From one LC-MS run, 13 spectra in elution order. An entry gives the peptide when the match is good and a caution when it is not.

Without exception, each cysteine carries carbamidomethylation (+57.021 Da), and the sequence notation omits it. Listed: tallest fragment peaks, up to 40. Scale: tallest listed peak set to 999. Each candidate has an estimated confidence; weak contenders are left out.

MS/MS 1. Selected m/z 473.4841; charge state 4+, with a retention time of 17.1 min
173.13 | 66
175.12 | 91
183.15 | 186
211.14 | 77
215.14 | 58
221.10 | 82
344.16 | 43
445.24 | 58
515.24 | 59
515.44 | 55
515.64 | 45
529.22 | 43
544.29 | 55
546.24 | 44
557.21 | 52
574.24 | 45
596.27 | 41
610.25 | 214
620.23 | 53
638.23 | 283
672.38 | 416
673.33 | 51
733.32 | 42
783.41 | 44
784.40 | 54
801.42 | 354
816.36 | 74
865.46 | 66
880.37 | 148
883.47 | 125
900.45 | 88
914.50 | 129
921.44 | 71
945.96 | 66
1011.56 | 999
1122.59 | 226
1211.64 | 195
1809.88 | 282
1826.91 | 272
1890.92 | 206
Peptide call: M[+15.9949]HESHLEPIEARPNSK
Match confidence: 90%
Alternative assignments: none close
Peak annotations: {"y9": 1011.56, "y6": 672.38, "y7": 801.42, "b5": 638.23, "y10-H2O": 1122.59, "parent": 1890.92, "int PI-CO": 183.15, "b7": 880.37, "y8": 914.50, "b2-CH4SO": 221.10, "int PI": 211.14, "b7-CH4SO": 816.36, "parent++": 945.96, "y4": 445.24, "y7-NH3": 784.40, "b5-H2O": 620.23, "b5-CH4SO": 574.24, "y7-H2O": 783.41}

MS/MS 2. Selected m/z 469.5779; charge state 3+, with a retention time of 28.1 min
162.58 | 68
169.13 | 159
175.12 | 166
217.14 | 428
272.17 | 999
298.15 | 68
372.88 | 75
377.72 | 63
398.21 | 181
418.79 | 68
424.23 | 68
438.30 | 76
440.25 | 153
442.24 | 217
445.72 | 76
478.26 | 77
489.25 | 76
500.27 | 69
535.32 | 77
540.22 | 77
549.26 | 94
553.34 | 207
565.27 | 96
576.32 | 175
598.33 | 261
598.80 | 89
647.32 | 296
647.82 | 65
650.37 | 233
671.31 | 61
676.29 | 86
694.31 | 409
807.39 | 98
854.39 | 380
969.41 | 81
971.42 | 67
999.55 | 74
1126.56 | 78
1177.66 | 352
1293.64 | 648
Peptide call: LPVKDWKTS[+79.9663]PR
Match confidence: 85%
Alternative assignments: LPVKDWKT[+79.9663]SPR, 15%
Peak annotations (best match): {"y2": 272.17, "y10": 1293.64, "y6": 854.39, "y10++": 647.32, "y10-H3PO4++": 598.33, "y4-H3PO4": 442.24, "b5": 553.34, "y1": 175.12, "int PVKD": 440.25, "y8++": 549.26, "y9++": 598.80, "y7": 969.41, "y4": 540.22, "b5-H2O": 535.32, "b4": 438.30, "y8-H3PO4": 999.55, "y8-H3PO4++": 500.27}

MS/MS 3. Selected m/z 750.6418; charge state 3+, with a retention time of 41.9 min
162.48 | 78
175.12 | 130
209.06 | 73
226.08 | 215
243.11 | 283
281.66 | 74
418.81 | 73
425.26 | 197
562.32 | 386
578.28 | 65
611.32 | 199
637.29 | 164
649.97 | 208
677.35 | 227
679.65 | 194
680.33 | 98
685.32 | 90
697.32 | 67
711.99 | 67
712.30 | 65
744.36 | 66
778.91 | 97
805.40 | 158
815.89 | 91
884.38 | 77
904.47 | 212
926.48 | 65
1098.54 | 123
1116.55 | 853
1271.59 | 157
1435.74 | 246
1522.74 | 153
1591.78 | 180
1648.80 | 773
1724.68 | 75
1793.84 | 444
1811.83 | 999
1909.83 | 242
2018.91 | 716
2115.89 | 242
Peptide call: NQYGS[+79.9663]SHS[+79.9663]LPDVQDHHIR
Match confidence: 30%
Alternative assignments: NQYGSS[+79.9663]HS[+79.9663]LPDVQDHHIR, 20%; NQYGS[+79.9663]S[+79.9663]HSLPDVQDHHIR, 20%; NQY[+79.9663]GSSHS[+79.9663]LPDVQDHHIR, 10%
Peak annotations (best match): {"y9": 1116.55, "y4": 562.32, "b2": 243.11, "y16-H3PO4": 1909.83, "y5": 677.35, "b2-NH3": 226.08, "y7": 904.47, "y3": 425.26, "y13-H3PO4": 1522.74, "y1": 175.12, "y9-H2O": 1098.54, "y4++": 281.66}

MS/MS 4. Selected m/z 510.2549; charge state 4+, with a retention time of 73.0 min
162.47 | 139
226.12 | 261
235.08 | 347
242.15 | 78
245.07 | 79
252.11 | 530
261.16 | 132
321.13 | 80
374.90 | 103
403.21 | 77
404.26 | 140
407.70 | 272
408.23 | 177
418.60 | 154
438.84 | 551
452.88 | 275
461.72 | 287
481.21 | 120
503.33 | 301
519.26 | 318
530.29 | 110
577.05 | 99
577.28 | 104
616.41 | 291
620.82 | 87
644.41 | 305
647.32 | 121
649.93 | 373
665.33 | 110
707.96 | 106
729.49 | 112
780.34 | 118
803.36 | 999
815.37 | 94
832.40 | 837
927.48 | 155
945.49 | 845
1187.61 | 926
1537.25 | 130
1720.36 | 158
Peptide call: NHSAALTHLLEADEQFNK
Match confidence: 99%
Alternative assignments: none close
Peak annotations: {"b11": 1187.61, "b9": 945.49, "b8": 832.40, "b2": 252.11, "b2-NH3": 235.08, "y4-NH3": 519.26, "b8-H2O++": 407.70, "b9-H2O": 927.48, "y2": 261.16, "y5-H2O": 647.32, "b5": 481.21, "y6": 780.34, "y5": 665.33, "b8-NH3": 815.37, "b12-H2O++": 620.82, "b3-H2O": 321.13, "int DE": 245.07}

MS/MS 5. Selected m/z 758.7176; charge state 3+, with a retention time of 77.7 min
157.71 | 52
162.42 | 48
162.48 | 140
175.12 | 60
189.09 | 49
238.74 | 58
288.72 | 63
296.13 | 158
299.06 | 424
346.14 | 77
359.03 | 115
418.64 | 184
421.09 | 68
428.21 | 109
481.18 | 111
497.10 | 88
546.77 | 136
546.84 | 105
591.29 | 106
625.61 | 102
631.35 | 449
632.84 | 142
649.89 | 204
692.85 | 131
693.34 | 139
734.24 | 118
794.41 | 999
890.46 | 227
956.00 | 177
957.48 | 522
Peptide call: DTFGELKVPSDKYYGAQTVR
Match confidence: 90%
Alternative assignments: none close
Peak annotations: {"y7": 794.41, "y8": 957.48, "y6": 631.35, "b8": 890.46, "y17++": 956.00, "y12++": 692.85, "int PSDK": 428.21, "b3-H2O": 346.14, "y1": 175.12, "a2": 189.09}

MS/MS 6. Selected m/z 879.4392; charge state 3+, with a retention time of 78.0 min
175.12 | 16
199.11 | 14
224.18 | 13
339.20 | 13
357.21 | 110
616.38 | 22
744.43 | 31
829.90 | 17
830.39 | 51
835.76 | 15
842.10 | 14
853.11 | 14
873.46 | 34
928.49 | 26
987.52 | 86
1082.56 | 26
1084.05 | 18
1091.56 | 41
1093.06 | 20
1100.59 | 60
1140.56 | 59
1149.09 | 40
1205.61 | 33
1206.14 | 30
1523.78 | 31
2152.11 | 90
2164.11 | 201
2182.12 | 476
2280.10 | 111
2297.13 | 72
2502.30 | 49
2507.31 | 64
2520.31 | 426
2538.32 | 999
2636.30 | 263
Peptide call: KLDPTQS[+79.9663]SSRENLLNEQGSIALR
Match confidence: 30%
Alternative assignments: KLDPTQSS[+79.9663]SRENLLNEQGSIALR, 30%; KLDPTQSSS[+79.9663]RENLLNEQGSIALR, 25%
Peak annotations (best match): {"y20-H3PO4": 2182.12, "parent": 2636.30, "y20": 2280.10, "b3": 357.21, "y9": 987.52, "y21-H3PO4": 2297.13, "y10": 1100.59, "y20++": 1140.56, "y20-H3PO4++": 1091.56, "y21-H3PO4++": 1149.09, "y22-H3PO4++": 1205.61, "y7": 744.43, "b10-H3PO4": 1082.56, "y17-H3PO4++": 928.49, "y6": 616.38, "y1": 175.12, "b2-H2O": 224.18, "b3-H2O": 339.20}

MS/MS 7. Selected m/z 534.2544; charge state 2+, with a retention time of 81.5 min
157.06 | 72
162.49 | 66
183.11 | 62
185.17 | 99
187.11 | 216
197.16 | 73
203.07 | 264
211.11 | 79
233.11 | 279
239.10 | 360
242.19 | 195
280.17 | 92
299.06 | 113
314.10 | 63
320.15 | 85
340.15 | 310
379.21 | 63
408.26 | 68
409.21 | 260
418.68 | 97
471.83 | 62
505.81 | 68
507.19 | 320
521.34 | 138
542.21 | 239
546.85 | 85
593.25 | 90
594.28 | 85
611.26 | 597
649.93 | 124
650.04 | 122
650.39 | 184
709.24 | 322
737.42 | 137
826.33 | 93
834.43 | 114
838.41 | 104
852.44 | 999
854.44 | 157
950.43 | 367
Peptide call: KIPS[+79.9663]LESDV
Match confidence: 99%
Alternative assignments: none close
Peak annotations: {"b8-H3PO4": 852.44, "b8": 950.43, "int PS[+79.9663]LESD": 709.24, "int PS[+79.9663]LE": 507.19, "y2": 233.11, "b2": 242.19, "b6-H3PO4": 650.39, "b5-H3PO4": 521.34, "b7-H3PO4": 737.42, "y3": 320.15, "b4-H3PO4": 408.26}

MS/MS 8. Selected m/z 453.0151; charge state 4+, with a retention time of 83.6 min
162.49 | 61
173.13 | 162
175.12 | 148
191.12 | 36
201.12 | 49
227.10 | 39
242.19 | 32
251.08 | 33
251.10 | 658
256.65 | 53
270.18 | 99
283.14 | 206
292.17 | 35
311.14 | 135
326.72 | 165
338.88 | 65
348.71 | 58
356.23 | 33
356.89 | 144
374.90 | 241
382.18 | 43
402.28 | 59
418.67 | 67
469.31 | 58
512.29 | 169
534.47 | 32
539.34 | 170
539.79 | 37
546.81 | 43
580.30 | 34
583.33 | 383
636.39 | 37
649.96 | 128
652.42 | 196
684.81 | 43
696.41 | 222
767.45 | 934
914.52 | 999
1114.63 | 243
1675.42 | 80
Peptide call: IKINPESIFDIHVKR
Match confidence: 99%
Alternative assignments: none close
Peak annotations: {"y7": 914.52, "y6": 767.45, "y9": 1114.63, "y5": 652.42, "y4": 539.34, "y5++": 326.72, "int SI-CO": 173.13, "y1": 175.12, "y4++": 270.18, "y3": 402.28, "b4": 469.31, "int SI": 201.12, "int PE": 227.10, "int KIN": 356.23, "b2": 242.19}

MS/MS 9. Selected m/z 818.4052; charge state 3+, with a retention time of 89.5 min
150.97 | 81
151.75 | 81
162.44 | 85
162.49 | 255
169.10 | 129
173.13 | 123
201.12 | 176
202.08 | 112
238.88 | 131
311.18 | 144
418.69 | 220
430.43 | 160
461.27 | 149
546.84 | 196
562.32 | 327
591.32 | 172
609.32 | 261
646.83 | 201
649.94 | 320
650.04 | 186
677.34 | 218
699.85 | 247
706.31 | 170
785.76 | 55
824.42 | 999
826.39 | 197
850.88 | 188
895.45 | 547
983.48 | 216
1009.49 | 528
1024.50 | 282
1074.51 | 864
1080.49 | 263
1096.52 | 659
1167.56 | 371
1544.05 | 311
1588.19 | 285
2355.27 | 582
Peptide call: LKDLNGQADSLMASNAFDTSQVK
Match confidence: 90%
Alternative assignments: none close
Peak annotations: {"y7": 824.42, "y10": 1096.52, "y8": 895.45, "y9": 1009.49, "y11": 1167.56, "y5": 562.32, "b10-H2O": 1024.50, "y6": 677.34, "y4": 461.27}

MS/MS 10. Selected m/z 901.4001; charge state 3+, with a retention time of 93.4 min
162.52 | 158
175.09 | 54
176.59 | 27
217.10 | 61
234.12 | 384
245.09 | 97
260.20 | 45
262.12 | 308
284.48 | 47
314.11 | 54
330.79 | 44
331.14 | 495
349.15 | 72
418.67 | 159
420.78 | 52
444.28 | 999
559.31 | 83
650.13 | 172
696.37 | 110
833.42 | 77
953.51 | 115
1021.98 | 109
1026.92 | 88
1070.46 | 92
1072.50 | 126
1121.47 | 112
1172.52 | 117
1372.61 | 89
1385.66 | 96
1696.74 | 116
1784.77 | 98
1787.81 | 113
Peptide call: NFSITS[+79.9663]GQSDSLSTEDSGIHDPSLK
Match confidence: 35%
Alternative assignments: NFSITSGQS[+79.9663]DSLSTEDSGIHDPSLK, 20%; NFSITSGQSDS[+79.9663]LSTEDSGIHDPSLK, 20%; NFSITSGQSDSLS[+79.9663]TEDSGIHDPSLK, 5%
Peak annotations (best match): {"y4": 444.28, "b3-H2O": 331.14, "a2": 234.12, "b2": 262.12, "y9": 953.51, "y17": 1787.81, "y6": 696.37, "b2-NH3": 245.09, "y13": 1385.66, "y20++": 1070.46, "y5": 559.31, "b3": 349.15, "y2": 260.20}

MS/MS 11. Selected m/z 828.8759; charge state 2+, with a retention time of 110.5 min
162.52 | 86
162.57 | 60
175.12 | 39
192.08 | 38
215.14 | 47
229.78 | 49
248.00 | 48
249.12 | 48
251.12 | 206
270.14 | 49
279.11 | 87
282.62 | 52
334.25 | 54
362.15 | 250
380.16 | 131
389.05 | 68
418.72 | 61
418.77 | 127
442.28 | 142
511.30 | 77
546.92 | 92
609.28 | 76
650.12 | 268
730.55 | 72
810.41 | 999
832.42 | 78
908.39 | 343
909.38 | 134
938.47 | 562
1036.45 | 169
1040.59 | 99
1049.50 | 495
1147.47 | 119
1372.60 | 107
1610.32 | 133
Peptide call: MFTIQGAPSDS[+79.9663]GPLR
Match confidence: 98%
Alternative assignments: none close
Peak annotations: {"y8-H3PO4": 810.41, "y10-H3PO4": 938.47, "y8": 908.39, "b3-H2O": 362.15, "a2": 251.12, "y10": 1036.45, "y4": 442.28, "b3": 380.16, "y11-NH3": 1147.47, "b2": 279.11, "y5-H3PO4": 511.30, "y5": 609.28, "int FT": 249.12, "int TI": 215.14, "y1": 175.12}

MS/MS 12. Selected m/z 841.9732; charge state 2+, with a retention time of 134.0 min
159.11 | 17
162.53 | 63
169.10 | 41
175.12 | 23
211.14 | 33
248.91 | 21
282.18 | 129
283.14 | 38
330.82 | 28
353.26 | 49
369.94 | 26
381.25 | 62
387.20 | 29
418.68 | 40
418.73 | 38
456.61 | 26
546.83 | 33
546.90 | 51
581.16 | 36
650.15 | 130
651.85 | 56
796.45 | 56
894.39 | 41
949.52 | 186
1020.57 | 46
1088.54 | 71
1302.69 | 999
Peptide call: APLVPQGAPVVNAFFR
Match confidence: 90%
Alternative assignments: none close
Peak annotations: {"y12": 1302.69, "y8": 949.52, "b3": 282.18, "b4": 381.25, "y12++": 651.85, "a4": 353.26, "y9": 1020.57, "b2": 169.10, "int PL": 211.14, "y1": 175.12}

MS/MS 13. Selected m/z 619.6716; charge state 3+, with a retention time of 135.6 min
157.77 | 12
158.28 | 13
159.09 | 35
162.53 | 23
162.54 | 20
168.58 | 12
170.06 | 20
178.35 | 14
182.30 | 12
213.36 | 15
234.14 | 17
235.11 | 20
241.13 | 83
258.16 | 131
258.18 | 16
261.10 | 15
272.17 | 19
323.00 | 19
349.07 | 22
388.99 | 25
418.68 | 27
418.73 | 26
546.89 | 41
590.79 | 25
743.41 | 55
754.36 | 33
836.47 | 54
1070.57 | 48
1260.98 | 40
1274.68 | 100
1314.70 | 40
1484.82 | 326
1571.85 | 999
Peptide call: WVSPITEELFNLRPR
Match confidence: 85%
Alternative assignments: none close
Peak annotations: {"y13": 1571.85, "y12": 1484.82, "a2": 258.16, "y10": 1274.68, "W immonium": 159.09, "y2": 272.17}

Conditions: Biological source: Carassius carassius. Recorded for this sample: material: brain; extract: phosphopeptides (TiO2 enrichment). Enzymatic digestion was performed using trypsin. The spectra were recorded on Q Exactive.